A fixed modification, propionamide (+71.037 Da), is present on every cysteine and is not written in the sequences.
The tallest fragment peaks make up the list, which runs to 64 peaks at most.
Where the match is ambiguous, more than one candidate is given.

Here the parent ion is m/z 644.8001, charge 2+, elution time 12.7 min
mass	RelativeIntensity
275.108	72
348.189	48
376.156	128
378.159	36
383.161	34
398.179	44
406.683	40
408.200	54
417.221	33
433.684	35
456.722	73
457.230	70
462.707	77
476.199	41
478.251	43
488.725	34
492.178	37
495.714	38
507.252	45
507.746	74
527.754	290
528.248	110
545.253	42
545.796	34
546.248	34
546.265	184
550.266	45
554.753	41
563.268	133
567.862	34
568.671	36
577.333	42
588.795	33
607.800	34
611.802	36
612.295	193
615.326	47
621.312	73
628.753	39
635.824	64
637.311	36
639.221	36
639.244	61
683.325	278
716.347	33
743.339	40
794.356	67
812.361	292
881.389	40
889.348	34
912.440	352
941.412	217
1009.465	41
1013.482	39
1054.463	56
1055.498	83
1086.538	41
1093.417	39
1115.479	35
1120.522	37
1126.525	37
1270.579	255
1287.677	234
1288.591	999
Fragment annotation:
- y3 +NQR, 417.221
- y4 +E, 546.265
- y5 +H, 683.325
- y6 +E, 812.361
- y6^2, 406.683
- y7 +E, 941.412
- y8^2 +L, 527.754
- y9^2 +A, 563.268
- b3 +YAL, 348.189
- b6 +EEH, 743.339
- y4-H2O, 528.248
- y6-H2O, 794.356
- y6-NH3^2, 398.179
- y9-NH3^2, 554.753
- precursor, 1288.591
Peptide candidates:
1. YALEEHENQR (confidence 99%)
Molecular formula: C54H81N17O20
Precursor mass error: +1.0 ppm
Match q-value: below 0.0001
Taxon: Homo sapiens
Stretches of unproven order: N8-R10

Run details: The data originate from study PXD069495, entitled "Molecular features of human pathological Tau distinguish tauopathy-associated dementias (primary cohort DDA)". Source species: Homo sapiens. The sample: material: cerebral cortex; clinical group: chronic traumatic encephalopathy; extract: sarkosyl-insoluble fraction. Digest: trypsin. The experiment used timsTOF Pro as its mass spectrometer.